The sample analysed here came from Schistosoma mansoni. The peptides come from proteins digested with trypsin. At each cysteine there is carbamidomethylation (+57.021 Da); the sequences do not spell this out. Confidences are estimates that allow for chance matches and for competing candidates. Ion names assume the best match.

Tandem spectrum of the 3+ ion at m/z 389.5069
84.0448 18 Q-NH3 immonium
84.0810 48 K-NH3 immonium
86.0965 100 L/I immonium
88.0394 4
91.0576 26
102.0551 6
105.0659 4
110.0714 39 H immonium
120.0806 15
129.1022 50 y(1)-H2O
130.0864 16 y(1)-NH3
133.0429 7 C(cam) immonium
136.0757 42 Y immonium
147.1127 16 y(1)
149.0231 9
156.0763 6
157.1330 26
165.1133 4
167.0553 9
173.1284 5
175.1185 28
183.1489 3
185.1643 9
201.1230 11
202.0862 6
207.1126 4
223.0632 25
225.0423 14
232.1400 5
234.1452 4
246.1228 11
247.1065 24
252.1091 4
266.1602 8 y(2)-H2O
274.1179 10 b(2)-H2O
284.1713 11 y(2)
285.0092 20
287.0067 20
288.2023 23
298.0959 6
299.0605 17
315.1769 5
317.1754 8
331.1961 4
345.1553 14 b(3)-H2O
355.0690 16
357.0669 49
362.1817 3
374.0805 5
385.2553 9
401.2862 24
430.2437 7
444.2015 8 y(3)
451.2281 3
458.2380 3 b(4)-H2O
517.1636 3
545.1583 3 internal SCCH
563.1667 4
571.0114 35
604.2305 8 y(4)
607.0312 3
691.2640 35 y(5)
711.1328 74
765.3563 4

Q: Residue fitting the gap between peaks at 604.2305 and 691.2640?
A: Delta = 87.0335; match: serine (S) (residue mass 87.0320).

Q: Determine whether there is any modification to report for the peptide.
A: No, nothing to report.

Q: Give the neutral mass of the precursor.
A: Subtract 1.00728 from the m/z and multiply the result by 3: 1165.499 Da.

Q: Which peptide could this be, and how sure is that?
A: QYAISCCHK (secure)

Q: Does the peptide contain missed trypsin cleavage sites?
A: Zero.